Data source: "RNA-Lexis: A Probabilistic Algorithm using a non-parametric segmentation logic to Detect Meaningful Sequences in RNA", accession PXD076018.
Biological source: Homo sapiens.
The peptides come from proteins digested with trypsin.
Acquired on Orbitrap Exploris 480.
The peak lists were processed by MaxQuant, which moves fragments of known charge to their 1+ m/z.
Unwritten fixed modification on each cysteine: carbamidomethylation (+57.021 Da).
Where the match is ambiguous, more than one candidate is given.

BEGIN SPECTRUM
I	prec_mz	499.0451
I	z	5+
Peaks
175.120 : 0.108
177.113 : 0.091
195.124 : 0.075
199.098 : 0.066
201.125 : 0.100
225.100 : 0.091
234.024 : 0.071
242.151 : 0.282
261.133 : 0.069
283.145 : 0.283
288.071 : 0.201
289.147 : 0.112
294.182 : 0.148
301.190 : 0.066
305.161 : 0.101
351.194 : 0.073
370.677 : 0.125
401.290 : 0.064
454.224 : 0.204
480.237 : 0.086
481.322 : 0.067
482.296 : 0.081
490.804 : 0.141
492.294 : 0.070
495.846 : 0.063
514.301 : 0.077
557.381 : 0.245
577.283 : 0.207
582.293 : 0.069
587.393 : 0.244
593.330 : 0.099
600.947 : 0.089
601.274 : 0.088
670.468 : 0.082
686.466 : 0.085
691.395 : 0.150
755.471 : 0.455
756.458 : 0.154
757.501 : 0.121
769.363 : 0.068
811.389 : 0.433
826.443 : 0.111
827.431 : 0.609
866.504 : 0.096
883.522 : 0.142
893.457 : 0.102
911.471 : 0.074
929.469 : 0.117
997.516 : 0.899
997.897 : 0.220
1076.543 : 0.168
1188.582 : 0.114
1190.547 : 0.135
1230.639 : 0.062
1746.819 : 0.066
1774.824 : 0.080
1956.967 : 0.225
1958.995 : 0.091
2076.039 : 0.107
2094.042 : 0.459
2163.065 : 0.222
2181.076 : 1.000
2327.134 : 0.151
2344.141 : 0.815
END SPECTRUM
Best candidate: FYSHMVRPGDLTGHSDFHLFK
Confidence: 0.90
Modifications: none | Theoretical neutral mass: 2490.1903 Da | Matched intensity: 33% | Bonds covered: 9 of 20 | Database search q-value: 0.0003 | Protein match: Eukaryotic translation initiation factor 4E type 2 (EIF4E2, O60573) | Protein positions: 97-117 | Residues the ladder does not order: M5-D10, T12-H14, S15-D16, F17-L19, F20-K21
Matched peaks: y(2) at 294.182 | y(5) at 691.395 | y(7) at 893.457 | y(10) at 1188.582 | y(17) at 1956.967 | y(18) at 2094.042 | y(19) at 2181.076 | y(20) at 2344.141 | b(10) at 1190.547 | b(16)³⁺ at 600.947 | y(18)-H2O at 2076.039 | y(19)-H2O at 2163.065 | a(2) at 283.145